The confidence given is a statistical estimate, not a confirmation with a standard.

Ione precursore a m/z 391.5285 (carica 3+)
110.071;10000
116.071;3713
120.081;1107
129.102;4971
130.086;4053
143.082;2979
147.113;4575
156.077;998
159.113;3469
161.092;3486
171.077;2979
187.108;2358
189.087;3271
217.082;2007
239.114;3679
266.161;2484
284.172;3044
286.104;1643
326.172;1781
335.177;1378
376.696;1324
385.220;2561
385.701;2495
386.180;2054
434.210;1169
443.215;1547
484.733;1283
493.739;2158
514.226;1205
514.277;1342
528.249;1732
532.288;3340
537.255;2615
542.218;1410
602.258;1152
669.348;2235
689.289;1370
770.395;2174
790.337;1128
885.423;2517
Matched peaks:
| m/z | ion |
|---|---|
| 147.113 | y1 +K |
| 284.172 | y2 +H |
| 385.220 | y3 +T |
| 532.288 | y4 +F |
| 669.348 | y5 +H |
| 335.177 | y5 2+ |
| 770.395 | y6 +T |
| 385.701 | y6 2+ |
| 885.423 | y7 +D |
| 443.215 | y7 2+ |
| 493.739 | y8 2+ +T |
| 537.255 | y9 2+ +S |
| 187.108 | b2 +VS |
| 129.102 | y1-H2O |
| 130.086 | y1-NH3 |
| 266.161 | y2-H2O |
| 514.277 | y4-H2O |
| 326.172 | y5-H2O 2+ |
| 376.696 | y6-H2O 2+ |
| 434.210 | y7-H2O 2+ |
| 484.733 | y8-H2O 2+ |
| 528.249 | y9-H2O 2+ |
| 159.113 | a2 |
| 161.092 | int(ST-CO) |
| 171.077 | int(ST-H2O) |
| 189.087 | int(ST) |
| 217.082 | int(TD) |
| 239.114 | int(TH) |
| 386.180 | int(THF) |
| 110.071 | Imm-H |
| 120.081 | Imm-F |
Sequences that fit: {"VSTDTHFTHK": "99%"}
Modified residues: none
Molecular formula: C51H77N15O17
Monoisotopic mass: 1171.5622 Da
Matched intensity: 85%
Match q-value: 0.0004
Precursor neutral mass: 1171.564 Da
Residues the ladder does not order: none

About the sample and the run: Proteins were subjected to digestion with trypsin. Fragmentation | HCD.